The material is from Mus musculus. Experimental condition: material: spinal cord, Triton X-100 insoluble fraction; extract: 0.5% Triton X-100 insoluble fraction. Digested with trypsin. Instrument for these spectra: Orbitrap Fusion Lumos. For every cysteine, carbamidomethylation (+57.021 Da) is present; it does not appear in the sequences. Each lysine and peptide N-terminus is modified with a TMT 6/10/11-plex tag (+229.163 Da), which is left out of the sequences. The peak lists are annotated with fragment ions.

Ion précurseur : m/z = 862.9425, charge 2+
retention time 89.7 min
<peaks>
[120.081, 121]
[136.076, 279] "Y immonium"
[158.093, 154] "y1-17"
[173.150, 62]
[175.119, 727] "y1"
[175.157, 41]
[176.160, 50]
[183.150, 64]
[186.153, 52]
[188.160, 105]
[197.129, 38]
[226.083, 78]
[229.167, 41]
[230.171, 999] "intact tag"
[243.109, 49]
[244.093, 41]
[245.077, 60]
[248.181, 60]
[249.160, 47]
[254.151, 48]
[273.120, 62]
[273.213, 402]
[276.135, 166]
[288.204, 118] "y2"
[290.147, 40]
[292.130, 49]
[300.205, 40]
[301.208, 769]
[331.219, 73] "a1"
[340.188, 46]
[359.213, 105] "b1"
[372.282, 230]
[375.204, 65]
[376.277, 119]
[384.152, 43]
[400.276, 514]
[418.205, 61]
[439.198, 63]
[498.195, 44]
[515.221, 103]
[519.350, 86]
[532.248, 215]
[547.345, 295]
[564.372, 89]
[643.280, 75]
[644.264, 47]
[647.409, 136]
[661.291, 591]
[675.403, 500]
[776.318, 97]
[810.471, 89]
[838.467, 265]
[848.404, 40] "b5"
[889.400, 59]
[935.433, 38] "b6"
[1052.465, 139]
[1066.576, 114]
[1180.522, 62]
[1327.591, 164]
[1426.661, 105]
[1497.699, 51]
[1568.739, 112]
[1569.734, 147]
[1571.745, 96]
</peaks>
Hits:
1) ELSCESYPIELR (0.90)
Monoisotopic mass: 1723.8654 Da | Explained intensity: 26% | Backbone bonds with an ion: 5 of 11 | Source protein: Adhesion G protein-coupled receptor L3 (Adgrl3, Q80TS3) | Residues: 101-112 | Protein's organism: Mus musculus
Likely also present: AVFQYIDENQDR, 2+, precursor 863.94. Ions: 290.147: y2; 400.276: b2; 418.205: y3; 532.248: y4; 547.345: b3; 661.291: y5; 675.403: b4; 776.318: y6; 838.467: b5; 889.400: y7; 1052.465: y8; 1066.576: b7; 1180.522: y9; 1327.591: y10; 1426.661: y11